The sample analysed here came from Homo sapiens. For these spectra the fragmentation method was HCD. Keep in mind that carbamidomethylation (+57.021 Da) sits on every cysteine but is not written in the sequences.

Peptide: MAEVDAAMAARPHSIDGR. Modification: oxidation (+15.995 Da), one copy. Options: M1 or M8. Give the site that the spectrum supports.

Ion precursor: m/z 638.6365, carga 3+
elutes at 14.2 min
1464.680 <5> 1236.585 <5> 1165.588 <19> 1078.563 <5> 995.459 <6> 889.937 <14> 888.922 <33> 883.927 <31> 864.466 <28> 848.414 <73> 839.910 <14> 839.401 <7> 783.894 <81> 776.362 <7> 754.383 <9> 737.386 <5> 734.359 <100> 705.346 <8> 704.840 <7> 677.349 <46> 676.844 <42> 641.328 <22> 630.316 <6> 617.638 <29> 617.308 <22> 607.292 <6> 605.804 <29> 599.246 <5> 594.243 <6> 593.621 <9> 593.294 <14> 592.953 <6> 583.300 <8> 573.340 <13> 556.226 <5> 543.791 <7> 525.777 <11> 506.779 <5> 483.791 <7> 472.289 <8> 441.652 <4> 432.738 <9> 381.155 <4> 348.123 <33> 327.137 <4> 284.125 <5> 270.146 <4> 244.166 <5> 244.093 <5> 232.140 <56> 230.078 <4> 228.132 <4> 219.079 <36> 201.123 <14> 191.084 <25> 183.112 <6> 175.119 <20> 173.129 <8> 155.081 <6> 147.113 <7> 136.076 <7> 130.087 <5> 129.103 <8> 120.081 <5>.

The position is M1, as in M[+15.9949]AEVDAAMAARPHSIDGR. y(14)++ at 734.359, y(15)++ at 783.894 and y(16)++ at 848.414 will fit M1 but will not fit M8.

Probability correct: 99%
Ion assignments: 155.081: b(2)-CH4SO, 173.129: int. SI-CO, 175.119: y(1), 183.112: int. SI-H2O, 191.084: a(2), 201.123: int. SI, 219.079: b(2), 232.140: y(2), 284.125: b(3)-CH4SO, 348.123: b(3), 605.804: y(11)++, 617.308: p-CH4SO+++, 617.638: p-CH4SO+++ 13C, 641.328: y(12)++, 676.844: y(13)++, 677.349: y(13)++ 13C, 734.359: y(14)++, 783.894: y(15)++, 839.401: y(16)-H2O++, 839.910: y(16)-NH3++, 848.414: y(16)++, 883.927: y(17)++